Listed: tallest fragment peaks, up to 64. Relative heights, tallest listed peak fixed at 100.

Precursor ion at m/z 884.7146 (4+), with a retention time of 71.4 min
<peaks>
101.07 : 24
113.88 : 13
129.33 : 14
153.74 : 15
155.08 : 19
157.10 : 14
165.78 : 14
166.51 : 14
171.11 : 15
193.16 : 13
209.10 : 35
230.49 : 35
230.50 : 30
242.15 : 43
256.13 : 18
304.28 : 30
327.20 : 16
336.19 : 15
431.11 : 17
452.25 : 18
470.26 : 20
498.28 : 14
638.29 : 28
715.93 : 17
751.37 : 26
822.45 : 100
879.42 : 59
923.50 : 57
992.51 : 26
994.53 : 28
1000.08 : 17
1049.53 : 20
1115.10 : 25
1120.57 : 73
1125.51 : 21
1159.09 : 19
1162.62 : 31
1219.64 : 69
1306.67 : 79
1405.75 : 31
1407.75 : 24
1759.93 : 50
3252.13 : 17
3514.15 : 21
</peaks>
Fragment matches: 101.07 [Imm-Q] | 155.08 [int. PG] | 157.10 [int. GV] | 171.11 [int. LG] | 209.10 [b2] | 242.15 [int. LQ] | 256.13 [int. SPA] | 470.26 [int. PGTLT] | 638.29 [b7] | 751.37 [b8] | 822.45 [y7] | 879.42 [b9] | 923.50 [y8] | 992.51 [b10] | 1049.53 [b11] | 1115.10 [b24 2+] | 1120.57 [b12] | 1162.62 [y11] | 1219.64 [b13] | 1306.67 [b14] | 1405.75 [y14] | 1759.93 [y18]
Peptide call: AHSSPASLQLGAVSPGTLTPTGVVSGPAATPTAQHLR as its M+1 isotope (0.85)
Chemical formula: C153H252N46O50
Intensity explained: 67%
Bonds covered: 15 of 36
From protein: Transcriptional coactivator YAP1 (YAP1, P46937)
Position in protein: 125-161
Measured neutral mass: 3534.829 Da (M+1 peak)

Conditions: The sample material stems from Homo sapiens. Recorded for this sample: strain: HEK293T; material: cells, streptavidin pull-down of biotinylated proteins; treatment: biotin; dose: 500 µM biotin; time: 0.5 h biotin labelling; medium: DMEM with 10% fetal bovine serum. The proteins had been digested by trypsin. Precursors were fragmented using HCD; instrument: LTQ Orbitrap Velos.